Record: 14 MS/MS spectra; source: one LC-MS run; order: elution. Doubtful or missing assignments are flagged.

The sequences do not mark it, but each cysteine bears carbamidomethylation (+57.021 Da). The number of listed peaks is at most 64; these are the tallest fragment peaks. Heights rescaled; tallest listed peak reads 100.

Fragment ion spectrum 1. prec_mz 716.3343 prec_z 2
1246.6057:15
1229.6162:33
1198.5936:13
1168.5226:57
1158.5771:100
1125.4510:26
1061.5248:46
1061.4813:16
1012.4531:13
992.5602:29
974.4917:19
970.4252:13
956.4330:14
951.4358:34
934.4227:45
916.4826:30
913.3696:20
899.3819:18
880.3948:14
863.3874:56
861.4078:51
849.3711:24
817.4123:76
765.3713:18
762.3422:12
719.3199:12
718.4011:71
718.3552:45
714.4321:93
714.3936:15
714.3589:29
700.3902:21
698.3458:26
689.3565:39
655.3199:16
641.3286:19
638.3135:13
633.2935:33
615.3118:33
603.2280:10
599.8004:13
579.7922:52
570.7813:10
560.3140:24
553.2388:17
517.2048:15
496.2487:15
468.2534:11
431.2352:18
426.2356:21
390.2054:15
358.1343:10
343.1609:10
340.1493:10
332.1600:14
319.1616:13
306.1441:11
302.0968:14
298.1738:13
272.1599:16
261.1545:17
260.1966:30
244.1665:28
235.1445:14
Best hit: VYSFATESDANAR picked at isotope +1
ID confidence: highly likely
Other candidates: n/a
Peaks accounted for: 431.2352: y4; 633.2935: y6; 762.3422: y7; 863.3874: y8; 934.4227: y9; 1168.5226: y11; 332.1600: b3-H2O; 235.1445: a2

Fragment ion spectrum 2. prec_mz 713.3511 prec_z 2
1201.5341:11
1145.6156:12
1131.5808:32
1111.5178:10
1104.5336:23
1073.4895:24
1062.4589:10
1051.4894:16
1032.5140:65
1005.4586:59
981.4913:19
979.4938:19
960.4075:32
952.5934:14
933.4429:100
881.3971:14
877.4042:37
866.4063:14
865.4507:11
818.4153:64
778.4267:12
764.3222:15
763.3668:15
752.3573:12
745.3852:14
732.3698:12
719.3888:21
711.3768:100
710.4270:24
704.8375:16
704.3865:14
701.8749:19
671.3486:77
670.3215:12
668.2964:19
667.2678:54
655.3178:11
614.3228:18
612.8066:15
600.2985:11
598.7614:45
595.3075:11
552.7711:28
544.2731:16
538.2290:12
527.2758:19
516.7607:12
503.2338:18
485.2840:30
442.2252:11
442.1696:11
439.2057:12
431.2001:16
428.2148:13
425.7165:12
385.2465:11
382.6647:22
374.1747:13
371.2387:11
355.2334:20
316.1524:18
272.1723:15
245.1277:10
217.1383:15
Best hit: MLEGLETESLM[Oxidation]R picked at isotope +1
ID confidence: less likely
Other candidates: n/a
Peaks accounted for: 752.3573: y6; 881.3971: y7; 1051.4894: y9; 245.1277: b2; 374.1747: b3; 431.2001: b4; 544.2731: b5; 371.2387: y3-CH4SO; 655.3178: b6-H2O; 217.1383: a2

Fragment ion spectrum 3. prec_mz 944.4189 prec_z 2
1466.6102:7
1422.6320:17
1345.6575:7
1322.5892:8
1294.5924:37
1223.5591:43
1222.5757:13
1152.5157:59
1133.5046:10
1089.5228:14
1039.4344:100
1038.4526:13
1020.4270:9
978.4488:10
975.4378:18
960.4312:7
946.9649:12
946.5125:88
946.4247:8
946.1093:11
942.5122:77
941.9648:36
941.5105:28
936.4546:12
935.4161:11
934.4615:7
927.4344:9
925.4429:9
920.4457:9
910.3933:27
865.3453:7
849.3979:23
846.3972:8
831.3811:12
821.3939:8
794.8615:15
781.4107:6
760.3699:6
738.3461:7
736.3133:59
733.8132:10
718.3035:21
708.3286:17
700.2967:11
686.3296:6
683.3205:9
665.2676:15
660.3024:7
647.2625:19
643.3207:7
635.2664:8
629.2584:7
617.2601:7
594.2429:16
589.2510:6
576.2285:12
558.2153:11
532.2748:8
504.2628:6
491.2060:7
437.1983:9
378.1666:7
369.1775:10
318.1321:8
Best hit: TSEFEAAIEN[Deamidated]GDM[Oxidation]TSLR
ID confidence: highly likely
Other candidates: n/a
Peaks accounted for: 738.3461: y6; 910.3933: y8; 1039.4344: y9; 1152.5157: y10; 1223.5591: y11; 1294.5924: y12; 318.1321: b3; 594.2429: b5; 665.2676: b6; 736.3133: b7; 849.3979: b8; 978.4488: b9; 846.3972: y8-CH4SO; 975.4378: y9-CH4SO; 576.2285: b5-H2O; 647.2625: b6-H2O; 718.3035: b7-H2O; 831.3811: b8-H2O; 960.4312: b9-H2O; 935.4161: precursor-H2O^2

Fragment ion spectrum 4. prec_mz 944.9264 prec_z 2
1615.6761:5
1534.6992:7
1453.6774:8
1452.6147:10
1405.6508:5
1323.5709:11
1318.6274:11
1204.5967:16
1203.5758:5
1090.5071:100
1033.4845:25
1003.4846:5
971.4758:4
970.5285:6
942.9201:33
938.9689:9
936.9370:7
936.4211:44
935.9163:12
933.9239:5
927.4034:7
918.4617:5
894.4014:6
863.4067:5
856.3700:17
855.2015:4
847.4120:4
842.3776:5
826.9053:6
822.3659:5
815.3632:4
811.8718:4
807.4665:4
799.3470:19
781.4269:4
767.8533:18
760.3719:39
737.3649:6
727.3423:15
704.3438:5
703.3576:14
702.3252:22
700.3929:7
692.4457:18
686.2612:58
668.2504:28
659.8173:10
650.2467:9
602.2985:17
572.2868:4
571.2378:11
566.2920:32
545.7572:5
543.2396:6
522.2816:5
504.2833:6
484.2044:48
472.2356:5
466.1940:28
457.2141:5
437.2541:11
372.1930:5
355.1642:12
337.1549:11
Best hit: LN[Ammonia-loss]GSESDIGSWGHEYVR
ID confidence: more likely than not
Other candidates: n/a
Peaks accounted for: 437.2541: y3; 566.2920: y4; 703.3576: y5; 760.3719: y6; 1033.4845: y8; 1090.5071: y9; 545.7572: y9^2; 1203.5758: y10; 602.2985: y10^2; 1318.6274: y11; 659.8173: y11^2; 1405.6508: y12; 1534.6992: y13; 767.8533: y13^2; 355.1642: b4; 484.2044: b5; 571.2378: b6; 686.2612: b7; 799.3470: b8; 856.3700: b9; 1323.5709: b13; 1452.6147: b14; 1615.6761: b15; 337.1549: b4-H2O; 466.1940: b5-H2O; 668.2504: b7-H2O; 543.2396: a6; 935.9163: precursor-H2O^2; 936.4211: precursor-NH3^2

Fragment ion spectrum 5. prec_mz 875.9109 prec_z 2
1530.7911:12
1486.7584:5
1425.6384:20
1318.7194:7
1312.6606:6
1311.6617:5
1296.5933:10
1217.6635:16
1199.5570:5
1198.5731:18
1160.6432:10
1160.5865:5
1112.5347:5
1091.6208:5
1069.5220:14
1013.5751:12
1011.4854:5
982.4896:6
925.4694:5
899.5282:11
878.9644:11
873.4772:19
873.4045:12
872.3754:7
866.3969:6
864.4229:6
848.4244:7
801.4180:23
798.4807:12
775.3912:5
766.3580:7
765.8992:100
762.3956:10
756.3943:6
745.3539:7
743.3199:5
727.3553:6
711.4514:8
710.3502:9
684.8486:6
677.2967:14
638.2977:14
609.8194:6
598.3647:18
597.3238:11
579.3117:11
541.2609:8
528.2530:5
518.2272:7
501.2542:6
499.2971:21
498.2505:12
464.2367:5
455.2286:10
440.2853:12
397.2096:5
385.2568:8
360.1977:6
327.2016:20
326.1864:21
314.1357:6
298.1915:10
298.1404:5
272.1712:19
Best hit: [Delta:H(2)C(2)]-IWESDSGALQSSSETK
ID confidence: about even
Other candidates: n/a
Peaks accounted for: 464.2367: y4; 638.2977: y6; 766.3580: y7; 1296.5933: y13; 1425.6384: y14; 326.1864: b2; 455.2286: b3; 872.3754: b8; 298.1915: a2

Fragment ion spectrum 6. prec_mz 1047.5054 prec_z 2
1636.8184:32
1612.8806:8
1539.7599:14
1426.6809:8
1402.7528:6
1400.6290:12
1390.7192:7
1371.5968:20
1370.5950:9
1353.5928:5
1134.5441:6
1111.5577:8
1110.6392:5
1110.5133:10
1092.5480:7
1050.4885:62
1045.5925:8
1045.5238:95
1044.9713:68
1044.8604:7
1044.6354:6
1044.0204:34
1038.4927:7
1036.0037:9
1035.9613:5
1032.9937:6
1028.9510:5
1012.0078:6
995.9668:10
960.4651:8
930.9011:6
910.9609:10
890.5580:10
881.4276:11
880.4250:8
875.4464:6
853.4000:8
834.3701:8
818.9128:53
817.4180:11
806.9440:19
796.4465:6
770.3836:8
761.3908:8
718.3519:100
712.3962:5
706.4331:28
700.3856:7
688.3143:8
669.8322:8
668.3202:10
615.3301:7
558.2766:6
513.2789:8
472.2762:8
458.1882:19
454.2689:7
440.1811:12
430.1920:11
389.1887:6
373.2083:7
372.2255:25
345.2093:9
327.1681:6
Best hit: EGN[Deamidated]GVPIGSYEFDTAALPQK
ID confidence: about even
Other candidates: n/a
Peaks accounted for: 372.2255: y3; 1426.6809: y13; 1539.7599: y14; 770.3836: y14^2; 1636.8184: y15; 818.9128: y15^2; 458.1882: b5; 668.3202: b7; 761.3908: y14-H2O^2; 440.1811: b5-H2O; 430.1920: a5; 1038.4927: precursor-H2O^2

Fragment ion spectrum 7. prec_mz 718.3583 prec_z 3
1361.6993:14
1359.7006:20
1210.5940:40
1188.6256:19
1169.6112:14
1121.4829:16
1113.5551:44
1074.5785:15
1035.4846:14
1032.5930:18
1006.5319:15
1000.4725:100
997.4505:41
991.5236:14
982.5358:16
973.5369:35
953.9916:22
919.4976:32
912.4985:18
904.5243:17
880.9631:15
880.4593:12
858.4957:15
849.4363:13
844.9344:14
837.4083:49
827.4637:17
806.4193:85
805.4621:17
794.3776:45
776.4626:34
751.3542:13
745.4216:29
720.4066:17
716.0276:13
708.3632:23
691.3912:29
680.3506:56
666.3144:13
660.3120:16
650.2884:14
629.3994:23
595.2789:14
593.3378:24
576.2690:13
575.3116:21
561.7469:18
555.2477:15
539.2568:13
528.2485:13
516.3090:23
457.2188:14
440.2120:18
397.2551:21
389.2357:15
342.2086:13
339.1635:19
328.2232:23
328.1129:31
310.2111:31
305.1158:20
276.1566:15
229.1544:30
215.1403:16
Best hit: [Delta:H(2)C(2)]-TQTTHAQPDDLIDFFHLK
ID confidence: about even
Other candidates: n/a
Peaks accounted for: 397.2551: y3; 691.3912: y5; 806.4193: y6; 919.4976: y7; 1032.5930: y8; 1359.7006: y11; 680.3506: y11^2; 595.2789: b5; 666.3144: b6; 794.3776: b7; 1121.4829: b10; 339.1635: b3-H2O; 440.2120: b4-H2O; 328.1129: PDD internal

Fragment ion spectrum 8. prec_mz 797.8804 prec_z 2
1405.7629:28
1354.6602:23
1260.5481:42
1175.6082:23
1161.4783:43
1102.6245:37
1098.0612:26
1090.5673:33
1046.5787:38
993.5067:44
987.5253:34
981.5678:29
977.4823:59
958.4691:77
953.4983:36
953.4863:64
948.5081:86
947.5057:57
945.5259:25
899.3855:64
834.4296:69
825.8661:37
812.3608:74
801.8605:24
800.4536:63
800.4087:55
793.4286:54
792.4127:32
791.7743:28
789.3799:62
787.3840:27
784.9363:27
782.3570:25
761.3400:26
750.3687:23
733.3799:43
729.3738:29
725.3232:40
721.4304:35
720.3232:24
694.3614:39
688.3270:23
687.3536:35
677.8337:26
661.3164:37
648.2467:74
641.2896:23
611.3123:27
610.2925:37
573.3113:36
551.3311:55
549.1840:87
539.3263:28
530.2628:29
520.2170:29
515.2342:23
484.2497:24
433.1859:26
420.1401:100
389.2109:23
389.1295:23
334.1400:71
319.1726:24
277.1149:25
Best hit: [Acetyl]-DFDEVLFNHFAAK
ID confidence: highly likely
Other candidates: n/a
Peaks accounted for: 573.3113: y5; 687.3536: y6; 834.4296: y7; 947.5057: y8; 1046.5787: y9; 1175.6082: y10; 420.1401: b3; 549.1840: b4; 648.2467: b5; 761.3400: b6; 277.1149: a2; 789.3799: precursor-NH3^2

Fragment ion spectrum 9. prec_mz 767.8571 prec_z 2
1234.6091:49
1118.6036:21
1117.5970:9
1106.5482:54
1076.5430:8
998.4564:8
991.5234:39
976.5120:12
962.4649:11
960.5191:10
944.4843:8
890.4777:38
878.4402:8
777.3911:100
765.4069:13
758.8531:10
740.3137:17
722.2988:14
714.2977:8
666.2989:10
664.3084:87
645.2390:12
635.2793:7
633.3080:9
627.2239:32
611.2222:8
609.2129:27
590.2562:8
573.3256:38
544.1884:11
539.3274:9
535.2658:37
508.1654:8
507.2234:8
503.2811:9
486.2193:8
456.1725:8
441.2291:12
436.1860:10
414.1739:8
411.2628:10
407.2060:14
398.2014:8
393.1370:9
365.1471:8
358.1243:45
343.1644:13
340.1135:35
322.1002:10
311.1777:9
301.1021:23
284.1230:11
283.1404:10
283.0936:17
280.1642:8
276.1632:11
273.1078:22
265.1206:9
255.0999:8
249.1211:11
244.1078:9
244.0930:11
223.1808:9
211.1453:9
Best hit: [Acetyl]-EEGADTLIEQMTR
ID confidence: highly likely
Other candidates: n/a
Peaks accounted for: 276.1632: y2; 407.2060: y3; 535.2658: y4; 664.3084: y5; 777.3911: y6; 890.4777: y7; 991.5234: y8; 1106.5482: y9; 1234.6091: y11; 301.1021: b2; 358.1243: b3; 544.1884: b5; 645.2390: b6; 283.0936: b2-H2O; 340.1135: b3-H2O; 627.2239: b6-H2O; 740.3137: b7-H2O; 273.1078: a2; 758.8531: precursor-H2O^2; 244.0930: GAD internal

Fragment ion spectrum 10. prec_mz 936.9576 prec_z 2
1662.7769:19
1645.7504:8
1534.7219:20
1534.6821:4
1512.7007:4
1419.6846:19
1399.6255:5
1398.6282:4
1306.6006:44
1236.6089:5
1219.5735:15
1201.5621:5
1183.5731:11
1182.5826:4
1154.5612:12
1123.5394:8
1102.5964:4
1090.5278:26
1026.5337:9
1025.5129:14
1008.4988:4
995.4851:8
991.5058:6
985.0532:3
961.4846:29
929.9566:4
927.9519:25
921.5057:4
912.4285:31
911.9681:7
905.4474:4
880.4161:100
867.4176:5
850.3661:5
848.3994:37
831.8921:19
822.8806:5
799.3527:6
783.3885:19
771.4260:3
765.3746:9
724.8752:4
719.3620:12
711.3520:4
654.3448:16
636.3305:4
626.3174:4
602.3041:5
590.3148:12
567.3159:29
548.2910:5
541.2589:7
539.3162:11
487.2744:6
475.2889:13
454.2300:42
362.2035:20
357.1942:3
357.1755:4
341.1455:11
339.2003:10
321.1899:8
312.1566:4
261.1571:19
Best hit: LPQDLSEEIEEDLTGGK
ID confidence: more likely than not
Other candidates: n/a
Peaks accounted for: 261.1571: y3; 362.2035: y4; 475.2889: y5; 590.3148: y6; 719.3620: y7; 848.3994: y8; 961.4846: y9; 1090.5278: y10; 1219.5735: y11; 1306.6006: y12; 1419.6846: y13; 1534.7219: y14; 1662.7769: y15; 831.8921: y15^2; 880.4161: y16^2; 339.2003: b3; 454.2300: b4; 567.3159: b5; 654.3448: b6; 783.3885: b7; 912.4285: b8; 1025.5129: b9; 1154.5612: b10; 1398.6282: b12; 1201.5621: y11-H2O; 1645.7504: y15-NH3; 822.8806: y15-H2O^2; 321.1899: b3-H2O; 636.3305: b6-H2O; 765.3746: b7-H2O; 1008.4988: b9-NH3; 539.3162: a5; 927.9519: precursor-H2O^2; 341.1455: PQD internal; 357.1755: QDL internal; 541.2589: PQDLS internal; 1399.6255: b12 iso1

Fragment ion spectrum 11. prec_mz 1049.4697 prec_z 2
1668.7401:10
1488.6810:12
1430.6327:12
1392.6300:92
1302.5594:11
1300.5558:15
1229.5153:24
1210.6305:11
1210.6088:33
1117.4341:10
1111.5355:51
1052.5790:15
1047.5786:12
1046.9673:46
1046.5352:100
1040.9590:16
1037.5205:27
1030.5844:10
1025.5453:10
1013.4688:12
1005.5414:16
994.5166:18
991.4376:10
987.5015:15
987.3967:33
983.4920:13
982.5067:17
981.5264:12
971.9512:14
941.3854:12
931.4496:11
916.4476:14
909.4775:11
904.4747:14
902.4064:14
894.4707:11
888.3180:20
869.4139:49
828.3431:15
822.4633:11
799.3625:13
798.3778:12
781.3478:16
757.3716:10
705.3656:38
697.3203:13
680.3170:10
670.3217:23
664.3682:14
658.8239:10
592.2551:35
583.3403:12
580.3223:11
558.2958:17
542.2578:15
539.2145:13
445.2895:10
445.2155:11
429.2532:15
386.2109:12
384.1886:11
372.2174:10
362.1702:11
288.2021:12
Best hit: FFDEAMM[Oxidation]VELAQQTGDLH
ID confidence: more likely than not
Other candidates: FFDEAM[Oxidation]MVELAQQTGDLH (less likely)
Too few site-determining ions to place the modification firmly.
Peaks accounted for (top candidate): 384.1886: y3; 542.2578: y5; 670.3217: y6; 798.3778: y7; 869.4139: y8; 982.5067: y9; 1111.5355: y10; 1210.6088: y11; 1488.6810: y13; 902.4064: y16^2; 539.2145: b4; 888.3180: b7; 987.3967: b8; 1229.5153: b10; 1300.5558: b11; 781.3478: y7-NH3; 1040.9590: precursor-NH3^2

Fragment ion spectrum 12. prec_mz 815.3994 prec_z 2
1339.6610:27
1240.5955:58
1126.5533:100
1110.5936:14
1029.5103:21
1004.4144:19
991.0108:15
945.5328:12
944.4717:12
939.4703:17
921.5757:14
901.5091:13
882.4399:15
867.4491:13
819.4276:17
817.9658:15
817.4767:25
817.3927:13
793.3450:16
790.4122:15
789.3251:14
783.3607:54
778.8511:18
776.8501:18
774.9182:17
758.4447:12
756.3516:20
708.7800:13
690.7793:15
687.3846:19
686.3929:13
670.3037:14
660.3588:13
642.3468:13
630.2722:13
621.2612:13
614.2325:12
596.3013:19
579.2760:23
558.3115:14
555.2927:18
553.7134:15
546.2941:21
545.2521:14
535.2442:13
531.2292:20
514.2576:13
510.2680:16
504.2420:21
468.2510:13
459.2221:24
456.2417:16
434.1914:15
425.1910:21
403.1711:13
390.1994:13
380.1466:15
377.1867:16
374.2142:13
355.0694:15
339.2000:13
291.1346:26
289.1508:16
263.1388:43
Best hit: [Delta:H(2)C(2)]-TYVNPFVTFTDSGR
ID confidence: highly likely
Other candidates: n/a
Peaks accounted for: 434.1914: y4; 535.2442: y5; 783.3607: y7; 882.4399: y8; 1029.5103: y9; 1126.5533: y10; 1240.5955: y11; 1339.6610: y12; 291.1346: b2; 390.1994: b3; 504.2420: b4; 263.1388: a2

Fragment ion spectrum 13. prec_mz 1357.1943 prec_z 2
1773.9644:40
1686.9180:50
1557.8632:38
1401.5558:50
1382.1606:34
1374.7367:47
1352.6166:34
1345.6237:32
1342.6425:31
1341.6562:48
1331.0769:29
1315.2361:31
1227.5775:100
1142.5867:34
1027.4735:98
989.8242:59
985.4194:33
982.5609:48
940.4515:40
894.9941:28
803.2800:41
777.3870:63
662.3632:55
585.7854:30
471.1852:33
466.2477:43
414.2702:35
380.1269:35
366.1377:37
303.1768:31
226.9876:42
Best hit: GVALAVTDAALDYILAESYDPVYGAR
ID confidence: highly likely
Other candidates: n/a
Peaks accounted for: 303.1768: y3; 466.2477: y4; 662.3632: y6; 777.3870: y7; 940.4515: y8; 1027.4735: y9; 1227.5775: y11; 982.5609: b11; 1557.8632: b16; 1686.9180: b17

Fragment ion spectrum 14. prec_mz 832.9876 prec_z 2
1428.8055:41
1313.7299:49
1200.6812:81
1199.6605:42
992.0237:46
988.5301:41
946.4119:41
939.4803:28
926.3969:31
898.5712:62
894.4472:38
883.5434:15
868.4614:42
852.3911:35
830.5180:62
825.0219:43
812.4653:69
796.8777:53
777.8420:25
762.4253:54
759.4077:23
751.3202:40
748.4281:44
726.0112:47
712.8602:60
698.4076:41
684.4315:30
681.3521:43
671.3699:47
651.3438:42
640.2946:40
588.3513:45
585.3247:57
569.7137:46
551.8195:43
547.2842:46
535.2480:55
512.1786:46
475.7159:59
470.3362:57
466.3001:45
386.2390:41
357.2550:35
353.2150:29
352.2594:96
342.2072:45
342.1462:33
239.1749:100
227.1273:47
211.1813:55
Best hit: [Delta:H(2)C(2)]-IVLNPMSSLVDIPLK
ID confidence: highly likely
Other candidates: n/a
Peaks accounted for: 357.2550: y3; 470.3362: y4; 684.4315: y6; 551.8195: y10^2; 1199.6605: y11; 1313.7299: y12; 239.1749: b2; 352.2594: b3; 466.3001: b4; 868.4614: b8; 211.1813: a2

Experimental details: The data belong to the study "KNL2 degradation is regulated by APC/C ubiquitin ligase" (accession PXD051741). Organism of origin: Arabidopsis thaliana. Sample details: extract: IgG bead affinity purification, in-gel tryptic digest. Protease for the digest: trypsin. These spectra were measured on maXis.